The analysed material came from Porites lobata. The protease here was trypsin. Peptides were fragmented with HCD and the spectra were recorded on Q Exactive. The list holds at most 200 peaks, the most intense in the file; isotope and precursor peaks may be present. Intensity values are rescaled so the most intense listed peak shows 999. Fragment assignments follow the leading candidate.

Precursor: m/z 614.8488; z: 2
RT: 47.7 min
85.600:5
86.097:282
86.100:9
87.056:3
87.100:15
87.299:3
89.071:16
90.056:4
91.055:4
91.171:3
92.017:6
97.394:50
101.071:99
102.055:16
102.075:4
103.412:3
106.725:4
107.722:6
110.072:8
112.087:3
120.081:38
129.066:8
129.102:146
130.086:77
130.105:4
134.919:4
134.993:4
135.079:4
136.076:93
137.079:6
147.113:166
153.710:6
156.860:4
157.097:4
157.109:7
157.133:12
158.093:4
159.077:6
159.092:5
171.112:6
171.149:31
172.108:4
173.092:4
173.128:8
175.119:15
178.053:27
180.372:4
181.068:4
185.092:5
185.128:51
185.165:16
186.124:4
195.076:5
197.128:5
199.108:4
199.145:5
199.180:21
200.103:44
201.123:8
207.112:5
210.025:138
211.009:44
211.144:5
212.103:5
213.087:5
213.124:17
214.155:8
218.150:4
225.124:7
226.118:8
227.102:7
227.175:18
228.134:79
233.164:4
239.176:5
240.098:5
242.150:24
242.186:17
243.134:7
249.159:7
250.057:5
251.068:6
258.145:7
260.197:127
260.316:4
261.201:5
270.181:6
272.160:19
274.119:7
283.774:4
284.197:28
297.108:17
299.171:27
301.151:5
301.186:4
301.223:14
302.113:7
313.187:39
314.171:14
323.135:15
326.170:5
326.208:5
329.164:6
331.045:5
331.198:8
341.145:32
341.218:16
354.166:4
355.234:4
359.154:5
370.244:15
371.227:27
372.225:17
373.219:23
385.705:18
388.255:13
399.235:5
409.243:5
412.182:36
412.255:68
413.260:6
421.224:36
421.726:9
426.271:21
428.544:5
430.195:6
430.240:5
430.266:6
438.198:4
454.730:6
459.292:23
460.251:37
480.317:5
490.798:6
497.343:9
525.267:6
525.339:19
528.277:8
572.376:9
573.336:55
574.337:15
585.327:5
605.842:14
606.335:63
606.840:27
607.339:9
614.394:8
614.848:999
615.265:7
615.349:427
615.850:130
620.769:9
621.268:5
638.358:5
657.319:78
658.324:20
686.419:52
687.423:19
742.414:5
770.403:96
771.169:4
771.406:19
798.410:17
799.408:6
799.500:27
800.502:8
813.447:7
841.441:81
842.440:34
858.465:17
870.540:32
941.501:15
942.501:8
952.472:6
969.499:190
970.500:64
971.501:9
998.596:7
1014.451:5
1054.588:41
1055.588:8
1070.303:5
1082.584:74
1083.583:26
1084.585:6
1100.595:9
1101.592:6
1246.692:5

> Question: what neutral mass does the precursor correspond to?
Result 1227.683 Da; calc: (m/z − 1.00728) × 2.

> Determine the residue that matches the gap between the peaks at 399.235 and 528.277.
The gap equals 129.042 and corresponds to glutamate (E), which has a residue mass of 129.043.

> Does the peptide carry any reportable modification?
No reportable modification.

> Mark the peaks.
y1 (147.113) | y2 (260.197) | y3 (388.255) | y4 (459.292) | y5 (572.376) | b3 (399.235) | b4 (528.277) | b5 (657.319) | b5++ (329.164) | b6 (770.403) | b6++ (385.705) | b7 (841.441) | b7++ (421.224) | b8 (969.499) | b9 (1082.584) | y1-H2O (129.102) | y1-NH3 (130.086) | y2-H2O (242.186) | y3-H2O (370.244) | y3-NH3 (371.227) | y8-H2O (941.501) | b8-NH3 (952.472) | a6 (742.414) | a7 (813.447) | a9 (1054.588) | prec-H2O++ (605.842) | prec-NH3++ (606.335) | prec++ (614.848) | int IA-CO (157.133) | int AQ-CO (172.108) | int IA (185.128) | int AQ (200.103) | int QL-CO (214.155) | int LE-H2O (225.124) | int QL (242.150) | int LE (243.134) | int IAQ (313.187) | int EIA (314.171) | int IAQL (426.271) | Imm-L/I (86.097) | Imm-Q (101.071) | Imm-E (102.055) | Imm-R-NH3 (112.087) | Imm-L/I isotope (87.100) | Imm-Q isotope (102.075) | y1-H2O isotope (130.105) | y2 isotope (261.201) | b7++ isotope (421.726) | prec-NH3++ isotope (606.840) | prec-NH3++ 2nd isotope (607.339) | prec++ isotope (615.349) | prec++ 2nd isotope (615.850) | b5 isotope (658.324) | b6 isotope (771.406) | b7 isotope (842.440) | y8-H2O isotope (942.501) | b8 isotope (970.500) | b8 2nd isotope (971.501) | a9 isotope (1055.588) | b9 isotope (1083.583) | b9 2nd isotope (1084.585)

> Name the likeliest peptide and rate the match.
{"RLEEEIAQLK": "99%"}

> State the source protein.
FERM domain-containing protein (PLOB_00032309, A0ABN8NYM4), residues 337 to 346.

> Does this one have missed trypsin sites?
1 in total, after R1.

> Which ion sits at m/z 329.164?
That's b5++ at m/z 329.164, in other words the first 5 residues (RLEEE), charge 2+.

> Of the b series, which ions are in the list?
b3, b4, b5, b6, b7, b8 and b9.